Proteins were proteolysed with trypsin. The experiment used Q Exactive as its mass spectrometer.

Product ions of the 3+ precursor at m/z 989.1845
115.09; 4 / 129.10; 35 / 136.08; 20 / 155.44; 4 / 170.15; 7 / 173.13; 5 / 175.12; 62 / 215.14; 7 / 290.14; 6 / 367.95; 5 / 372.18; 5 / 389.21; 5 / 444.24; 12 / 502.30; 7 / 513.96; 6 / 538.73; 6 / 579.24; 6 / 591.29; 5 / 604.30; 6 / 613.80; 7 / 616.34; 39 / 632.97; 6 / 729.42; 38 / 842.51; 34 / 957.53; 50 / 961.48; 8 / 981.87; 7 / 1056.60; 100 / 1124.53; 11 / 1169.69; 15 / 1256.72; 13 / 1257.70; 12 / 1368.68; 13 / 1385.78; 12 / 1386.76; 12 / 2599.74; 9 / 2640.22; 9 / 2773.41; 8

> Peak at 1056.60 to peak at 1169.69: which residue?
The distance between the peaks is 113.09, which fits the residue mass of leucine or isoleucine (L/I), 113.08.

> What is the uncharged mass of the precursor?
2964.532 Da. Working: subtract the proton mass 1.00728 from the m/z, then multiply by 3.

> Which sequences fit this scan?
KLSTLSSEDYTAAGGVESIVDILNLVDR - 99%

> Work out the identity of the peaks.
imm(Y): 136.08
y1+: 175.12
int. TL: 215.14
y2+: 290.14
y3-NH3+: 372.18
y3+: 389.21
y4+: 502.30
b11-H2O++: 604.30
y5+: 616.34
y6+: 729.42
y7+: 842.51
y8+: 957.53
b9+: 961.48
y9+: 1056.60
b10+: 1124.53
y10+: 1169.69
y11+: 1256.72
y12+: 1385.78
b27-H2O+: 2773.41

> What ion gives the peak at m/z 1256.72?
Identity of m/z 1256.72: y11+ - the last 11 residues (SIVDILNLVDR), charge 1+.

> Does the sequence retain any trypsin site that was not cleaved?
Yes: after K1 (1 in all).